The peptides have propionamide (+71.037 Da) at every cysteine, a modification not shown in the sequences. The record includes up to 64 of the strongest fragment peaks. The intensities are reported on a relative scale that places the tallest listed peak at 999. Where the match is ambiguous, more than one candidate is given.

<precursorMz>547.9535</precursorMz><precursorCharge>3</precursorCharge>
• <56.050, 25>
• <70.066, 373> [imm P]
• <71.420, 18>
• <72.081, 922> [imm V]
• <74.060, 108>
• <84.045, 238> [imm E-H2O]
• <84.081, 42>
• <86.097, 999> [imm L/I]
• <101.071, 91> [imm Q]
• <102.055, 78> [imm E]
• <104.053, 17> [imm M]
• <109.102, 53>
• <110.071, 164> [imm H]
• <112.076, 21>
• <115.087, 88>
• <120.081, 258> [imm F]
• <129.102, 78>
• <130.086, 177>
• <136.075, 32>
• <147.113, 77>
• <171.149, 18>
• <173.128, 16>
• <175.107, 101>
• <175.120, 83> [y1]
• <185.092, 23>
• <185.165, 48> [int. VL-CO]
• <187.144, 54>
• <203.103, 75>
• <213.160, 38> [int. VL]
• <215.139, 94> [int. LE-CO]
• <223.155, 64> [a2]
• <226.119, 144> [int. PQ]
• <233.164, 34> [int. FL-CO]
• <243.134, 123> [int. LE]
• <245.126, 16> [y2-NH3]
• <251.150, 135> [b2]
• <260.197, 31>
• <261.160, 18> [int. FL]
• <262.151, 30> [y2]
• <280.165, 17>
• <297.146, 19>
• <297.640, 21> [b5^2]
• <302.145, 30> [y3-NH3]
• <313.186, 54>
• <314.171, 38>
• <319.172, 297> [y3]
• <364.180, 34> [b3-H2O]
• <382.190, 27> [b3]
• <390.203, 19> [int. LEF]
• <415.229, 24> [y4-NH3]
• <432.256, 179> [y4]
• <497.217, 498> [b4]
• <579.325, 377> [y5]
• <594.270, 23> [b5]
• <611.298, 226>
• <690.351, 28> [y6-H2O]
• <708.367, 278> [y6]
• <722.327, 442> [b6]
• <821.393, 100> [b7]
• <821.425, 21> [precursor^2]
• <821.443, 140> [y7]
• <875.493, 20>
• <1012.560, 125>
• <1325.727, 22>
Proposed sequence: HLMDPQVLEFLGSR [0.99]
Modified residues: none; Elemental formula: C73H116N20O21S; Calculated monoisotopic mass: 1640.8345 Da; Precursor error: +2.6 ppm; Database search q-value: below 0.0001; Source protein: Retrotransposon-like protein 1 (RTL1, A6NKG5); Position in protein: 1282-1295; Species: Homo sapiens; Stretches of unproven order: H1-L2

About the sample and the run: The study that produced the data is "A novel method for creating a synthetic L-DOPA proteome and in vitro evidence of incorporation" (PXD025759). In terms of species, the sample is from Homo sapiens. Sample details: strain: SH-SY5Y; material: cell lysate tryptic digest (pooled, untreated cells); treatment: none (unconverted control digest); dose: none. Digestion enzyme: trypsin. What were the spectra measured on? Q Exactive.